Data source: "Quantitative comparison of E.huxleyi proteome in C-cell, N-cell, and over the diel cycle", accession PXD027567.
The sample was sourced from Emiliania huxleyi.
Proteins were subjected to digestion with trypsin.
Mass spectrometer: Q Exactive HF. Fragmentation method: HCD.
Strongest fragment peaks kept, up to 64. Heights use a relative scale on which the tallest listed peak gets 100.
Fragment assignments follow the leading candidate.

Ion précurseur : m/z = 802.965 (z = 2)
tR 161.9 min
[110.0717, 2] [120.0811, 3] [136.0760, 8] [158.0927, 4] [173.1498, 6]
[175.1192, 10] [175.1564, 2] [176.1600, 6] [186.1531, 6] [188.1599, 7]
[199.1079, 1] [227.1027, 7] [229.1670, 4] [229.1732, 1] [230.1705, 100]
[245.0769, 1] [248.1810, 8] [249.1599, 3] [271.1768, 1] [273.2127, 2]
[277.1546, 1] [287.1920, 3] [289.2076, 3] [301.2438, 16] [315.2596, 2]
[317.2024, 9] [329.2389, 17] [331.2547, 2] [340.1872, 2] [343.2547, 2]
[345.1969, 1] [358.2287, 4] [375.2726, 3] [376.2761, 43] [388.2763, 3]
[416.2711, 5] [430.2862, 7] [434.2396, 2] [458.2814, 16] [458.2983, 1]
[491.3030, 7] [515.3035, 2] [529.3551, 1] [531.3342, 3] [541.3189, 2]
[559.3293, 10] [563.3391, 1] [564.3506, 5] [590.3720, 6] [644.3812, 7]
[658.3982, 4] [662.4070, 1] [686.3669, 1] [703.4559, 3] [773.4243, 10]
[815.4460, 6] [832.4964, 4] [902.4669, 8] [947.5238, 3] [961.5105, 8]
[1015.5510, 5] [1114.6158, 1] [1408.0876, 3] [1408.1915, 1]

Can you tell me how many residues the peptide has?
Residues: 10.

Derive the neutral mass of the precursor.
Applying (m/z − 1.00728) × 2 yields 1603.915 Da.

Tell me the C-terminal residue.
That is lysine (K).

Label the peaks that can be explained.
y1+: 376.2761
y2+: 491.3030
y3+: 590.3720
y4+: 703.4559
y5+: 832.4964
y6+: 947.5238
b1+: 329.2389
b2+: 458.2814
b3+: 559.3293
b4+: 658.3982
b5+: 773.4243
b6+: 902.4669
b7+: 1015.5510
b8+: 1114.6158
b3-H2O+: 541.3189
a1+: 301.2438
a2+: 430.2862
a3+: 531.3342
cleaved tag: 230.1705

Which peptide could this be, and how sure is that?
{"(tmt)-VETVDELVDK(tmt)": "99%"}
Apparently also in the isolation window: (tmt)-SVLDGNPELYIR, charge 2, m/z 802.95; its peaks: y1+ 175.1192, b2+ 416.2711, b3+ 529.3551, y4+ 564.3506, b4+ 644.3812, b6+ 815.4460, y8+ 961.5105